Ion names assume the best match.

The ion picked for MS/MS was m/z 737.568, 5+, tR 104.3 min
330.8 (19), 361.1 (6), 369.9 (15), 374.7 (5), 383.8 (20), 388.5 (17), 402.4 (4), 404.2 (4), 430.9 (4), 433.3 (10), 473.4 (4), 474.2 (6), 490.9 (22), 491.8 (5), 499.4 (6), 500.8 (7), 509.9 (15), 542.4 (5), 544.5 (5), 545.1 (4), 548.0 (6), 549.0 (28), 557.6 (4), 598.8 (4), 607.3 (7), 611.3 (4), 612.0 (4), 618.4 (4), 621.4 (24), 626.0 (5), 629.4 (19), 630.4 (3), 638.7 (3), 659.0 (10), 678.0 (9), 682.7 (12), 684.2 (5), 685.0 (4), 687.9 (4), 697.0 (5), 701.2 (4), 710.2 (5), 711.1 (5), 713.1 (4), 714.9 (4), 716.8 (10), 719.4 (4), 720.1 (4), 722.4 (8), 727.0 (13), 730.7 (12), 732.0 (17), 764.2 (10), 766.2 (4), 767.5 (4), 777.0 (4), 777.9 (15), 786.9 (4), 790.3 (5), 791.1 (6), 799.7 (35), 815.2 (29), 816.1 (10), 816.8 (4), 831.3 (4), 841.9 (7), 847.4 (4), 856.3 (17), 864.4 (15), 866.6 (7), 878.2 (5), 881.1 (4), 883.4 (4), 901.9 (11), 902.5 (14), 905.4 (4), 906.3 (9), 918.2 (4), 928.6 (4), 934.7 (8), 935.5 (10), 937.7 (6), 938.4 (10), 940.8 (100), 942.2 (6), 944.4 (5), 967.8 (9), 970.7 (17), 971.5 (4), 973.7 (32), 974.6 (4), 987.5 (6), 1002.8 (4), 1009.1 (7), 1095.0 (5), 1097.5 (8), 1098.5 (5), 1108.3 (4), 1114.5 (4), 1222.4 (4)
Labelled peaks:
| m/z | ion |
|---|---|
| 402.4 | y3 +ARR |
| 330.8 | y5²⁺ +EE |
| 388.5 | y6²⁺ +D |
| 509.9 | y8²⁺ +QD |
| 659.0 | y16³⁺ |
| 815.2 | y21³⁺ |
| 864.4 | y22³⁺ +F |
| 940.8 | y24³⁺ +DN |
| 973.7 | y25³⁺ +V |
| 542.4 | b3 +(tmt)-VVN |
| 629.4 | b4 +S |
| 383.8 | b5²⁺ +H |
| 433.3 | b6²⁺ +V |
| 490.9 | b7²⁺ +D |
| 621.4 | b9²⁺ +NF |
| 678.0 | b10²⁺ +L |
| 764.2 | b12²⁺ +DG |
| 799.7 | b13²⁺ +A |
| 856.3 | b14²⁺ +L |
| 970.7 | b24³⁺ |
| 630.4 | b4 isotope |
Candidate peptides:
#1 (tmt)-VVNSHVDNFLDGALVLEVDERDQDDEEARR (confidence 99%)
Modified residues: a TMT 6/10/11-plex tag on the N-terminus; Molecular formula: C152[13C]4H248N45[15N]O57; Calculated mass: 3682.8026 Da; Matched intensity: 46%; Backbone bonds with an ion: 15 of 29; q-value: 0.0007; Organism: Mus musculus; Observed mass: 3682.804 Da; Residues the ladder does not order: V1-N3, D11-G12, V15-D22, Q23-D24, A28-R30

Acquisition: Origin (species): Mus musculus. Proteolysis: trypsin. Fragmented using CID. Expect fragment mass errors of up to 0.5 m/z.